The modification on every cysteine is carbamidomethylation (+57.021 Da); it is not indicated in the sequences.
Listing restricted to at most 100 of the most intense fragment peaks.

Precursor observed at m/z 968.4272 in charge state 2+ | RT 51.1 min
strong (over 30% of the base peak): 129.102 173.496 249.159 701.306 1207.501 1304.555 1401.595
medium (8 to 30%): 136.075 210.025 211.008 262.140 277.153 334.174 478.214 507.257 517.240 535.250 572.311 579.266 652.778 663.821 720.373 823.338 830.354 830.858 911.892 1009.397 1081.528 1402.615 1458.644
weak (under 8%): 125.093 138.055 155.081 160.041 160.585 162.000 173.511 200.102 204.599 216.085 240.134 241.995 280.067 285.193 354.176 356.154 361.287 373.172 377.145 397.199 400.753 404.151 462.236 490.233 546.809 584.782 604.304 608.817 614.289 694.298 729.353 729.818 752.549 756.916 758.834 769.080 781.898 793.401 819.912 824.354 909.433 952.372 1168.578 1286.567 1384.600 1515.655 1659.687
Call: SSGFLDYCM(+15.99)KVPGSEDK (leaning, 75%)
Neutral mass: 1934.840 Da
Ion assignments: y1-18 at 129.102, Imm-Y at 136.075, y2 at 262.140, y3-18 at 373.172, y4 at 478.214, y6-18 at 614.289, b11^2 at 652.778, b12^2 at 701.306, b13^2 at 729.818, b11-18 at 1286.567, b11 at 1304.555, b12-17 at 1384.600, b12 at 1401.595, b13 at 1458.644

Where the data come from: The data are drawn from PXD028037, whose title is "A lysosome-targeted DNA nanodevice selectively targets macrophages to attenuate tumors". The sample is from Mus musculus. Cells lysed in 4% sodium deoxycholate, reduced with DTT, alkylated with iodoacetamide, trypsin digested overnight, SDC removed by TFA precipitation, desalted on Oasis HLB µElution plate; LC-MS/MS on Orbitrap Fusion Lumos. Digested with trypsin. The instrument was Orbitrap Fusion Lumos, and the fragmentation method was HCD.